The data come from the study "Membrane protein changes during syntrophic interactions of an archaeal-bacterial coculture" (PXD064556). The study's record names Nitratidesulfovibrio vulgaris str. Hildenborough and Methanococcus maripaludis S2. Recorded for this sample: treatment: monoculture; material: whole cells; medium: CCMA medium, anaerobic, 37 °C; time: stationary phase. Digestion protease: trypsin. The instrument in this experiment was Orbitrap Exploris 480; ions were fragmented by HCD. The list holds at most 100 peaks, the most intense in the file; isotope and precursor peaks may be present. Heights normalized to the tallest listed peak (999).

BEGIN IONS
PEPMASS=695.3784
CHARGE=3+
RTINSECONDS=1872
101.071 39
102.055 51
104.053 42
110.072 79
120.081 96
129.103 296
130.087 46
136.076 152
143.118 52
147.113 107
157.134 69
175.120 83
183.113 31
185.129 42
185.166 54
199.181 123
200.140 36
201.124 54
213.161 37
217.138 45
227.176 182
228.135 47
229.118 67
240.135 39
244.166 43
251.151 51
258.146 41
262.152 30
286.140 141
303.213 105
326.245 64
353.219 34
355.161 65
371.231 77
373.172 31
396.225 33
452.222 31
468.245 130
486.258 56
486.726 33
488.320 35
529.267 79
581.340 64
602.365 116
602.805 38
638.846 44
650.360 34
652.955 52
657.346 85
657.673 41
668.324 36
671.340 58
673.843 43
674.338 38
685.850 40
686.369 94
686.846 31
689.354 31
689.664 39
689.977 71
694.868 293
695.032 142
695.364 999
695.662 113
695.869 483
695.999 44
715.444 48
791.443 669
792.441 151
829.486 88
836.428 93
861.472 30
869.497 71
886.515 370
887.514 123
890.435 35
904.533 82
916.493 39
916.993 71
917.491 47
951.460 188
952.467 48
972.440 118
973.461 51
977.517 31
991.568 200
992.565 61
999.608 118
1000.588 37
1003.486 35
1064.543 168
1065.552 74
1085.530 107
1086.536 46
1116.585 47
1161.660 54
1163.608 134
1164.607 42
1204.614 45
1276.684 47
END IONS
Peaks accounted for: 175.12 = y1 +R, 262.15 = y2 +S, 488.32 = y4 +LI, 602.37 = y5 +N, 715.44 = y6 +L, 829.49 = y7 +N, 886.52 = y8 +G, 999.61 = y9 +I, 228.14 = b2 +IN, 972.44 = b10, 486.73 = b10^2+, 1085.53 = b11 +L, 869.50 = y8-17, 200.14 = a2, 102.06 = imm E, 887.51 = y8 isotope, 1086.54 = b11 isotope
Assignment: INDGKNEGSGLIGNLNLISR
Match probability: 99%
Also possible: none found
PTMs: none; Precursor error: +5.4 ppm; Bonds covered: 10 of 19; Protein match: C1A family cysteine protease (MMP0812, Q6LZ17); Position in protein: 168-187; Organism: Methanococcus maripaludis; Neutral mass: 2083.113 Da; Residues the ladder does not order: I1-N2, D3-G10
Likely also present: IDGLSIPYLDKR, charge 2, m/z 695.40; its peaks: 229.12 = b2, 286.14 = b3, 303.21 = y2, 486.26 = b5, 791.44 = y6, 904.53 = y7, 991.57 = y8